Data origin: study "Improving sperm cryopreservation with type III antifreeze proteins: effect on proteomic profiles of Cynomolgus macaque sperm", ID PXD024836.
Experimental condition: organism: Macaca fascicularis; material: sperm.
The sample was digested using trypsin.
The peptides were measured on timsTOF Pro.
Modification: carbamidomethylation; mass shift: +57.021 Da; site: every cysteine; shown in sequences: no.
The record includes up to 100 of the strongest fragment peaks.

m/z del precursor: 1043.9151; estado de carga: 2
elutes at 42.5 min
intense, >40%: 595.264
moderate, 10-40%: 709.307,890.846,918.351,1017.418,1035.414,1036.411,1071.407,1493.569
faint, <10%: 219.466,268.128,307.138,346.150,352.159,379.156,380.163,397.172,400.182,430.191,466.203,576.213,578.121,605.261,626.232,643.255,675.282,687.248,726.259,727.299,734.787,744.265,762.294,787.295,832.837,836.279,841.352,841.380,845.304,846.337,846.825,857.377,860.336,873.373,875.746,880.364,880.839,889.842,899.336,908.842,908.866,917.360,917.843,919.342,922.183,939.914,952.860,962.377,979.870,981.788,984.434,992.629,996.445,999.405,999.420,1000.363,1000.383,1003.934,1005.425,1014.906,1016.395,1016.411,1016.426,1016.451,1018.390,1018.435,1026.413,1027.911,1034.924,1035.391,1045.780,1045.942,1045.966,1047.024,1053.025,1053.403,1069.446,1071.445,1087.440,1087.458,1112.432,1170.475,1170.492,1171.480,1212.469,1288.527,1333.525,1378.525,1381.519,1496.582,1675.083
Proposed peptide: DVHNCQYVACMNPTSGSF (near certain, 99%)
Formula: C86H127N25O30S3 | Calculated monoisotopic mass: 2085.8343 Da | Precursor mass error: -8.9 ppm | Share of listed intensity explained: 37% | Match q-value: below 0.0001 | Neutral mass: 2085.816 Da | Peptide ends: one end was not made by the enzyme | Order not fixed by the main ion series: D1-H3, Q6-Y7, C10-M11, P13-T14, S15-F18
Identified fragments: b3 (352.16) | y4-H2O (379.16) | y4 (397.17) | int. NPTS (400.18) | int. PTSGS (430.19) | b4 (466.20) | y6 (595.26) | b5 (626.23) | y7 (709.31) | b15-H2O++ (880.36) | b15-NH3++ (880.84) | b7-H2O (899.34) | b16-H2O++ (908.87) | b7 (917.36) | b17-NH3++ (952.86) | b8-NH3 (999.41) | y9 (1000.38) | b8 (1016.43) | p-H2O++ (1034.92) | p-NH3++ (1035.41) | y10-H2O (1053.40) | b9-H2O (1069.45) | y10 (1071.41) | b9 (1087.46) | y11 (1170.49) | b11 (1378.53)